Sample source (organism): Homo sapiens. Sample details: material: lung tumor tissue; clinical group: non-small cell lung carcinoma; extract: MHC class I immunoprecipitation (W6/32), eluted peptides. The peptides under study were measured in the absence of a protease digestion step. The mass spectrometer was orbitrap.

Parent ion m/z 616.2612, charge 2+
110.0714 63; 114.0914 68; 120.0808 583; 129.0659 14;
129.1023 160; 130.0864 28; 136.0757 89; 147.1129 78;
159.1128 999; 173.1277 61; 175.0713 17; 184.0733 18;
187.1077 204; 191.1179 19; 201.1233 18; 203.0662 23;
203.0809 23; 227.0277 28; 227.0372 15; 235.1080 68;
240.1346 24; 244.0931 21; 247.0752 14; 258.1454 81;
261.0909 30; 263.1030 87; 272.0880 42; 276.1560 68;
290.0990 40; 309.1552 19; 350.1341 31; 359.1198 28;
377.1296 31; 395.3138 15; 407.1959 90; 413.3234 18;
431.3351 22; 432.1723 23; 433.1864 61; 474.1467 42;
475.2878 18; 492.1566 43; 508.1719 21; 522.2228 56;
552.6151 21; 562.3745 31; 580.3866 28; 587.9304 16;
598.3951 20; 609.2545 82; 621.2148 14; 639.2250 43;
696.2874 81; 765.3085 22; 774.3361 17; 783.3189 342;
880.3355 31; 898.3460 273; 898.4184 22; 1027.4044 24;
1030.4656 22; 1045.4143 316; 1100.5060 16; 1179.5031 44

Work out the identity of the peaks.
147.1129	y1 +K
276.1560	y2 +E
407.1959	y3 +M
522.2228	y4 +D
609.2545	y5 +S
696.2874	y6 +S
783.3189	y7 +S
898.3460	y8 +D
1045.4143	y9 +F
187.1077	b2 +SV
129.1023	y1-H2O
130.0864	y1-NH3
258.1454	y2-H2O
765.3085	y7-H2O
880.3355	y8-H2O
1027.4044	y9-H2O
159.1128	a2
175.0713	internal SS
203.0662	internal DS
235.1080	internal FD-CO
247.0752	internal DM
261.0909	internal ME
263.1030	internal FD
272.0880	internal DSS-H2O
290.0990	internal DSS
350.1341	internal FDS
377.1296	internal DSSS
120.0808	imm(F)

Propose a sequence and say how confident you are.
SVFDSSSDMEK
Posterior probability: 99%

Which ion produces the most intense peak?
For m/z 159.1128, the assignment is a2: the first 2 residues (SV), charge 1+, minus CO.

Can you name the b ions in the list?
b2.

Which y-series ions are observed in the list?
y1, y2, y3, y4, y5, y6, y7, y8 and y9.